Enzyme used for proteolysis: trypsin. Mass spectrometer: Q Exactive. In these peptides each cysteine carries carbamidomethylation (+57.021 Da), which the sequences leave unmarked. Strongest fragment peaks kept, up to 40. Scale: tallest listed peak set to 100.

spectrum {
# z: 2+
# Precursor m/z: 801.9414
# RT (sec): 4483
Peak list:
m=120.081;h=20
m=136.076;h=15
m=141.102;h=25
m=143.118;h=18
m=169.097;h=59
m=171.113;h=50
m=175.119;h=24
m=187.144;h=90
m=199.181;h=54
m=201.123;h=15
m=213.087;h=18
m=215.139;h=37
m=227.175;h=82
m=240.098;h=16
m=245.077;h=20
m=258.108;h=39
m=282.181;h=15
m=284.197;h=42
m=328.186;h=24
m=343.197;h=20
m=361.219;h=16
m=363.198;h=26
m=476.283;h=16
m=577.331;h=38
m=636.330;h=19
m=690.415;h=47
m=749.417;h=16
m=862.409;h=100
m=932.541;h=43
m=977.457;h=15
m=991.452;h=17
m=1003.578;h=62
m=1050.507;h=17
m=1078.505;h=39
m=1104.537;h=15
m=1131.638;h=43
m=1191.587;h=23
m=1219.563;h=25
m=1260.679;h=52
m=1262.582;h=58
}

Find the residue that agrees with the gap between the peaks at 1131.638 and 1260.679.
Observed difference: 129.041. Matching residue: glutamate (E). Residue mass: 129.043.

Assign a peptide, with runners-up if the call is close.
{"TLQEQAEILTLTSR": "99%"}

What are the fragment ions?
175.119	y1
363.198	y3
476.283	y4
577.331	y5
690.415	y6
932.541	y8
1003.578	y9
1131.638	y10
1260.679	y11
215.139	b2
343.197	b3
187.144	a2
Probable second peptide in the scan: AVLVDLEPGTMDSVR [z=2] - b2 171.113, b3 284.197, y3 361.219, y8 862.409, y9 991.452, y10 1104.537, y11 1219.563